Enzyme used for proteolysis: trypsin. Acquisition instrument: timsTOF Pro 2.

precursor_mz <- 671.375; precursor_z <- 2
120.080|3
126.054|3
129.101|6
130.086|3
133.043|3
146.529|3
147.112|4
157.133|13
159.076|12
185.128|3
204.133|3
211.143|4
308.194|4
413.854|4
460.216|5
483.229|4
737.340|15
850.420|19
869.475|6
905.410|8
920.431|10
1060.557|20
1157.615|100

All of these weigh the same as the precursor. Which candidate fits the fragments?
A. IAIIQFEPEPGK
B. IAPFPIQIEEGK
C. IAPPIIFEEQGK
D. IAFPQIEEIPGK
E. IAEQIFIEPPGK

Option C, IAPPIIFEEQGK. A count of matched b and y ions gives 4 for A, 5 for B, 7 for C, 4 for D and 4 for E.

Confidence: 99%
Fragment assignments:
* 120.080 = immonium F
* 129.101 = y1-H2O
* 130.086 = y1-NH3
* 147.112 = y1
* 157.133 = a2
* 185.128 = b2
* 204.133 = y2
* 211.143 = int(PI)
* 308.194 = int(PPI)
* 737.340 = y6
* 850.420 = y7
* 1060.557 = y9
* 1157.615 = y10